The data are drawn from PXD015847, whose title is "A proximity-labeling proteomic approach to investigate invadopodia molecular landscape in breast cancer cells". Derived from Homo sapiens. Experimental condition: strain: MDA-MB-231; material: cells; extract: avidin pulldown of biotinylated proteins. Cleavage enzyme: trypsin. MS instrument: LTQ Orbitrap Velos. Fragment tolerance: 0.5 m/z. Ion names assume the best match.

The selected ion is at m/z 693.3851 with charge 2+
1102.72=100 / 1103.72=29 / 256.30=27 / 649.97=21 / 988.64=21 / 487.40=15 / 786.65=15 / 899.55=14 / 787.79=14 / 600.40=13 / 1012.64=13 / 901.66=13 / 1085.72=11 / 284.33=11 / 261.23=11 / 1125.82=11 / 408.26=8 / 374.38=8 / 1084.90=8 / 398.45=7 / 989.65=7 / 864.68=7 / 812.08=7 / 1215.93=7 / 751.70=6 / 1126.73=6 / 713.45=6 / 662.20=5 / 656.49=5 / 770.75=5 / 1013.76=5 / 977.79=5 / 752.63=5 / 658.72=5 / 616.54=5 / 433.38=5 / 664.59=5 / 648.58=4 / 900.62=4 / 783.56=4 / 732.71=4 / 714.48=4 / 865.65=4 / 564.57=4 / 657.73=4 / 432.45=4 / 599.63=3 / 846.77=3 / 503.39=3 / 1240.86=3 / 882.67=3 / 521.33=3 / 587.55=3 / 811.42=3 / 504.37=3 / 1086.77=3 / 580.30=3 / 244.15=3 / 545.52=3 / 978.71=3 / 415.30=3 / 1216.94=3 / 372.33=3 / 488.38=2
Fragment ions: 256.30 (a2); 261.23 (y2); 284.33 (b2); 374.38 (y3); 398.45 (b3); 487.40 (y4); 488.38 (y4 M+1); 600.40 (b5); 616.54 (y5); 656.49 (y6-NH3); 713.45 (b6); 786.65 (y7); 899.55 (b8); 900.62 (b8 M+1); 901.66 (y8); 988.64 (y9); 989.65 (y9 M+1); 1012.64 (b9); 1013.76 (b9 M+1); 1085.72 (y10-NH3); 1086.77 (y10-NH3 M+1); 1102.72 (y10); 1103.72 (y10 M+1); 1125.82 (b10); 1126.73 (b10 M+1); 1215.93 (y11); 1216.94 (y11 M+1)
First choice: (cam)-LLNSDLGELINK - highly likely, 85%
Mods: carbamidomethylation on the N-terminus
Formula: C60H104N16O21
Precursor mass error: -0.4 ppm
Explained intensity: 67%
Cleavages seen: 10 of 11
Source protein: Focal adhesion kinase 1 (PTK2, Q05397)
Residues: 989-1000
Organism: Homo sapiens
Measured neutral mass: 1384.756 Da